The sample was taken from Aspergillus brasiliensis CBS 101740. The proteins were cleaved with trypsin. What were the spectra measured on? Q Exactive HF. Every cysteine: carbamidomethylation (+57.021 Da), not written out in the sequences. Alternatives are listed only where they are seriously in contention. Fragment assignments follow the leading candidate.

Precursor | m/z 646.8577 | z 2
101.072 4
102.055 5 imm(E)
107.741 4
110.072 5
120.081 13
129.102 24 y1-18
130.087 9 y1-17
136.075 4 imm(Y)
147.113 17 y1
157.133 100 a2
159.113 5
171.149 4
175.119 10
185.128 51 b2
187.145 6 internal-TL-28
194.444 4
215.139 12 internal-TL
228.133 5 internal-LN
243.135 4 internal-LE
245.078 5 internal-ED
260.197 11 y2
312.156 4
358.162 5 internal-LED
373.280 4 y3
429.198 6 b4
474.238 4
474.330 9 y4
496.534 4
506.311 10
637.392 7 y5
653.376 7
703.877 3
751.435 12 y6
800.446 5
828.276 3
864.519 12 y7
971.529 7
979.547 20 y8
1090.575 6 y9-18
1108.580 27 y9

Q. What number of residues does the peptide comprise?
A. A total of 11 residues.

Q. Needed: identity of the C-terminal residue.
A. K, that is, lysine.

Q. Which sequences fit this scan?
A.
  ALEDLNYTLIK: 99%

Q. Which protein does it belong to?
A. Polyadenylate-binding protein (ASPBRDRAFT_119992, A0A1L9UU64), residues 109 to 119.

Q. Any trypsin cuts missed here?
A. Count: 0.

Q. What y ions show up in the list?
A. y1, y2, y3, y4, y5, y6, y7, y8 and y9.

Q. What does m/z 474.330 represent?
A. The signal at m/z 474.330 corresponds to y4, namely the last 4 residues (TLIK), charge 1+.